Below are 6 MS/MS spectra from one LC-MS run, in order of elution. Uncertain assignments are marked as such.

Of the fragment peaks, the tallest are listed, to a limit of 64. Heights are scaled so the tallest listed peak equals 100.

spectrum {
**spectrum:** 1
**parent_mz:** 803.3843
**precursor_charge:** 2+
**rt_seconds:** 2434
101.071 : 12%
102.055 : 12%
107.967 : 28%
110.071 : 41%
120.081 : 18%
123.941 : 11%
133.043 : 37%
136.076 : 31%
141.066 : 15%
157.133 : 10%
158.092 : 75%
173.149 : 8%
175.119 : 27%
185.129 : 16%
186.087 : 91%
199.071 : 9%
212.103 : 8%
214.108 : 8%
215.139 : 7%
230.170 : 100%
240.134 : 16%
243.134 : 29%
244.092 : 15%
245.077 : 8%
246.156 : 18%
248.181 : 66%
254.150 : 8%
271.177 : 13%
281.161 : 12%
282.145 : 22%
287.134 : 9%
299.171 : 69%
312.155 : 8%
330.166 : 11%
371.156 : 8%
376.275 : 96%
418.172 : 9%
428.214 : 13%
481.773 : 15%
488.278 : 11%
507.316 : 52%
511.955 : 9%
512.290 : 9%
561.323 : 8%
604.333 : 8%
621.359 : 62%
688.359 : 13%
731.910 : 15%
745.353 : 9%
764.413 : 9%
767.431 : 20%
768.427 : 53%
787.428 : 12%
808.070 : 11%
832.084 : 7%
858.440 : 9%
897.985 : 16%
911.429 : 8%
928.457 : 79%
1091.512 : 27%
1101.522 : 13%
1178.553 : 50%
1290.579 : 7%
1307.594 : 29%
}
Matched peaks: imm(E) (102.055) | imm(F) (120.081) | imm(C(cam)) (133.043) | imm(Y) (136.076) | AL-28 internal (157.133) | a2 (158.092) | AL internal (185.129) | b2 (186.087) | LE-28 internal (215.139) | whole tag (230.170) | LE internal (243.134) | a3 (271.177) | b3-18 (281.161) | b3-17 (282.145) | b3 (299.171) | LES-18 internal (312.155) | LES internal (330.166) | y1 (376.275) | b4 (428.214) | y2 (507.316) | y3-17 (604.333) | y3 (621.359) | y4 (768.427) | y5-17 (911.429) | y5 (928.457) | y6 (1091.512) | y7 (1178.553) | y8-17 (1290.579) | y8 (1307.594)
Top candidate: NALESYC(cam)FNMK(tmt)
Estimated confidence: 0.99
Also possible: n/a
Chemical formula: C67[13C]4H109N16[15N]O21S2 | From protein: Heat shock 70 kDa protein cognate 4 (HSP70, B5AMI7)

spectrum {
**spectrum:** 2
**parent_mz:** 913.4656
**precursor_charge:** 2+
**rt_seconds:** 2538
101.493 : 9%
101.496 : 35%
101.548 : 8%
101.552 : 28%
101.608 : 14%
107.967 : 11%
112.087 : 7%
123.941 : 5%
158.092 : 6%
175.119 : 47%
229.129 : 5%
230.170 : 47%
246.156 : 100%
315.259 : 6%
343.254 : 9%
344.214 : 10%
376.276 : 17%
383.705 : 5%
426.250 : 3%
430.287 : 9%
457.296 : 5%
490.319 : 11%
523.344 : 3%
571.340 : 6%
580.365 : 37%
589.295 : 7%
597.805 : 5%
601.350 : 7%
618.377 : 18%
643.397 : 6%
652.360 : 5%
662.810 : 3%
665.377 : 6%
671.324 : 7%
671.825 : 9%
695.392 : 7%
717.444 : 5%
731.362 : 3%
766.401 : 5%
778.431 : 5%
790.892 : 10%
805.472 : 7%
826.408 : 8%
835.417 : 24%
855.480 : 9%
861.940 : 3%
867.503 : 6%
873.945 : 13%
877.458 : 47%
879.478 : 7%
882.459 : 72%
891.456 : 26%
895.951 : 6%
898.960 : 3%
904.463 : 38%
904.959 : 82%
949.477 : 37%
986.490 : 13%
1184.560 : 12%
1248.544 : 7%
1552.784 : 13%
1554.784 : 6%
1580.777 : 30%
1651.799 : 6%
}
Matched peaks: imm(R-17) (112.087) | y1-17 (158.092) | y1 (175.119) | y2-17 (229.129) | whole tag (230.170) | y2 (246.156) | a1 (315.259) | b1 (343.254) | b2 (430.287) | b4 (643.397) | b6 (877.458) | prec-18(2+) (904.463) | prec-17(2+) (904.959) | y9 (949.477) | a13 (1552.784) | b13 (1580.777)
Top candidate: (tmt)-LSVNPDTGLTMAEAR + a sodium ion in place of a proton (+21.982 Da) (site open)
Estimated confidence: 0.40
Also possible: n/a

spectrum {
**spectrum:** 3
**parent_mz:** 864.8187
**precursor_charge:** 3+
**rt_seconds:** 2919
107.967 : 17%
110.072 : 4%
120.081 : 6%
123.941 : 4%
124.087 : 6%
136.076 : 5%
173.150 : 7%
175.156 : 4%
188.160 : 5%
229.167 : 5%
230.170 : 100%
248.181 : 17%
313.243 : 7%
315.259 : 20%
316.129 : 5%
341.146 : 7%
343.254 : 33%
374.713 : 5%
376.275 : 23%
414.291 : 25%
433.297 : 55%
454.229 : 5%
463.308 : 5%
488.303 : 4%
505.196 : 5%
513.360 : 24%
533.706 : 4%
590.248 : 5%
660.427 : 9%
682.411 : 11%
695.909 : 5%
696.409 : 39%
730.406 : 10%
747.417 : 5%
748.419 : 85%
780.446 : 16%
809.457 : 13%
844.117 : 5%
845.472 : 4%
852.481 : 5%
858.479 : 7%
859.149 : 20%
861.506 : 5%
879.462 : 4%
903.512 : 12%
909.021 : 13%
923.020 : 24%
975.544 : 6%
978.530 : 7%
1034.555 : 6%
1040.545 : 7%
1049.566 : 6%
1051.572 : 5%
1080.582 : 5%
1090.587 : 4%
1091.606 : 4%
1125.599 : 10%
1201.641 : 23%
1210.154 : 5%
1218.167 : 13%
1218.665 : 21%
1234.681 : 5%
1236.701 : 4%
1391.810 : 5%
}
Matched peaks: imm(F) (120.081) | whole tag (230.170) | a1 (315.259) | PW(diox) internal (316.129) | PEN internal (341.146) | b1 (343.254) | y4(2+) (374.713) | y1 (376.275) | b2 (414.291) | y2 (433.297) | PENI internal (454.229) | b3 (513.360) | b4 (660.427) | b8(2+) (696.409) | y4-18 (730.406) | y4 (748.419) | b10(2+) (809.457) | y10(2+) (845.472) | prec-17(3+) (859.149) | y5 (861.506) | b6 (903.512) | b12(2+) (923.020) | y6 (975.544) | b7 (1034.555) | y13(2+) (1040.545) | b14(2+) (1080.582) | y15(2+) (1125.599) | y8 (1201.641) | b8 (1391.810)
Top candidate: (tmt)-IAVFNEMK(tmt)PENIPW(diox)GK(tmt)
Estimated confidence: 0.90
Also possible: n/a
Chemical formula: C111[13C]12H193N24[15N]3O31S | From protein: Glyceraldehyde-3-phosphate dehydrogenase (D7RF64)

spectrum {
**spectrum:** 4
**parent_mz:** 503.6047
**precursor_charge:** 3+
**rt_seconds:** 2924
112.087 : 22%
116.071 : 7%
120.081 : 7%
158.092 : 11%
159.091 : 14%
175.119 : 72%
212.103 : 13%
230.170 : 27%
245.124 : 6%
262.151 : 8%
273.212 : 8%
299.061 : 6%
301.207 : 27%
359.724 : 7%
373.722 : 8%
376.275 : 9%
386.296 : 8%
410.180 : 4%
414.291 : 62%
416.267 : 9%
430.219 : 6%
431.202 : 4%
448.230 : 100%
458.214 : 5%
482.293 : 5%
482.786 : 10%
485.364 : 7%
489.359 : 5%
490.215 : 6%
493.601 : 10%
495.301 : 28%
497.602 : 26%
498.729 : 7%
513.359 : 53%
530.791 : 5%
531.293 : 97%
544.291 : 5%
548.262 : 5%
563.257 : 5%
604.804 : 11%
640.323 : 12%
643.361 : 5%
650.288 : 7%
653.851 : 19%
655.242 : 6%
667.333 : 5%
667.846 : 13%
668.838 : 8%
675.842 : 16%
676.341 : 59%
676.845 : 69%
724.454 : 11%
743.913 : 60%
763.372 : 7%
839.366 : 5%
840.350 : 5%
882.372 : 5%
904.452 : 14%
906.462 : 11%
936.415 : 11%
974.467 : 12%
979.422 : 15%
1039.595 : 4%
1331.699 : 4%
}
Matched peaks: nothing assigned
Top candidate: not identified

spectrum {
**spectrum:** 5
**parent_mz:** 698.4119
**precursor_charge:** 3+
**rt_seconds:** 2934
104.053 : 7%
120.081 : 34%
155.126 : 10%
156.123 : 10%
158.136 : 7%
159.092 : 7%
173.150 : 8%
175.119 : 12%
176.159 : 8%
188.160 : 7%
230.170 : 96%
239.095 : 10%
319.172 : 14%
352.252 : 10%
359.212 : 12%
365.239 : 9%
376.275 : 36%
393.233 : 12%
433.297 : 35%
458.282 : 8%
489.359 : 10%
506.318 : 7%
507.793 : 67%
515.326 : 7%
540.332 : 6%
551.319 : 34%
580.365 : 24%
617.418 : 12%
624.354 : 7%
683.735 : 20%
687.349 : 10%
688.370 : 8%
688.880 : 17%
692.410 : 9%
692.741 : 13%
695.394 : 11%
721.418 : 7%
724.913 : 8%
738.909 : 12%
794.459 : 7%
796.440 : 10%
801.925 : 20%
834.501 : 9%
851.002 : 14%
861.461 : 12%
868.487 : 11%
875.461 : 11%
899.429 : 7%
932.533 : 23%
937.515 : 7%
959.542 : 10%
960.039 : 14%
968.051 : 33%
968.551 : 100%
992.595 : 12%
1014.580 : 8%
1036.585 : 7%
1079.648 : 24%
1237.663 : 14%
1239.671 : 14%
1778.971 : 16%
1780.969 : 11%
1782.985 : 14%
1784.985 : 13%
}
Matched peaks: nothing assigned
Top candidate: unknown

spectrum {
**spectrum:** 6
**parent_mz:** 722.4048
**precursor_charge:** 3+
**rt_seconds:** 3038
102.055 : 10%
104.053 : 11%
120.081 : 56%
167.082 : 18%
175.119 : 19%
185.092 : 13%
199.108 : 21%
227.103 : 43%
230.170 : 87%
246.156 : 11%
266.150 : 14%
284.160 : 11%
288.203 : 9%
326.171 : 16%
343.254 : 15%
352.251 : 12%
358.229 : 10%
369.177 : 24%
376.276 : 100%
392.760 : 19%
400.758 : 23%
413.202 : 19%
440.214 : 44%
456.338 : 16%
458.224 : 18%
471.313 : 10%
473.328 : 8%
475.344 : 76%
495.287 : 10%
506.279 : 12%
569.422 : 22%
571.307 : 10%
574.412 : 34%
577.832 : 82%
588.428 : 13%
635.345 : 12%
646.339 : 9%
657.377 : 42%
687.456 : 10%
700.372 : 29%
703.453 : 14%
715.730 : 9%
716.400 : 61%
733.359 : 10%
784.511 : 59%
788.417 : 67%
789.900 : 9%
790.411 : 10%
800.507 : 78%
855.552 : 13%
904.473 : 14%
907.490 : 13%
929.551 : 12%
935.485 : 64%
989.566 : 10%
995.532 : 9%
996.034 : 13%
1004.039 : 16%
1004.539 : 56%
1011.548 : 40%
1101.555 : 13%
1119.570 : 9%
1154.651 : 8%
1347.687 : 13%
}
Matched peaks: imm(E) (102.055) | imm(M) (104.053) | imm(F) (120.081) | whole tag (230.170) | VEP internal (326.171) | b1 (358.229) | y1 (376.276) | y5(2+) (400.758) | SVEP internal (413.202) | b2 (471.313) | y2 (475.344) | y3 (574.412) | b4 (657.377) | y4 (703.453) | prec-18(3+) (715.730) | b5 (788.417) | y5 (800.507) | a6 (907.490) | y6 (929.551) | b6 (935.485)
Top candidate: (tmt)-QLGEMFP(ox)SVEPEVVK(tmt) at M+2
Estimated confidence: 0.85
Also possible: n/a
Chemical formula: C92[13C]8H161N19[15N]2O29S | From protein: Toll-interacting protein (A0A0N6X8J6)

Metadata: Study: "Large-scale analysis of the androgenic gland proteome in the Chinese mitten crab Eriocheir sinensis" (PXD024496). The sample analysed here came from Eriocheir sinensis. Androgenic glands ground in liquid nitrogen, sonicated in lysis buffer, proteins digested; peptides likely fractionated and analysed by LC-MS/MS on a Q Exactive HF. Conditions of this sample: material: androgenic gland. Cleaved with trypsin. Spectra were recorded on Q Exactive HF using HCD fragmentation.